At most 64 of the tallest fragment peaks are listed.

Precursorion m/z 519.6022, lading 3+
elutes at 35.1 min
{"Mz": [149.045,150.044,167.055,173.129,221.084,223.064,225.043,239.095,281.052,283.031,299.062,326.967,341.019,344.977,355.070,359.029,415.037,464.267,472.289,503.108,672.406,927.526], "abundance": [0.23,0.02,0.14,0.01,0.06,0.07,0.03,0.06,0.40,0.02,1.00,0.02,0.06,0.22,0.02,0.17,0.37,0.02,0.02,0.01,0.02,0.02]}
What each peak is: 927.53 y(8) | 464.27 y(8)^2+
Top hit: GDESGLAPTTEVKPR
Reliability: toss-up
Lower-ranked matches: none

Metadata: organism=Streptococcus pneumoniae. Recorded for this sample: strain: CCUG 17113; material: intact cells (surface-shaved peptides); medium: Columbia agar with 5% horse blood; time: 18 h (stationary phase); extract: trypsin surface shaving; method: Orbitrap Fusion Lumos, DDA. Proteolysis was carried out with trypsin.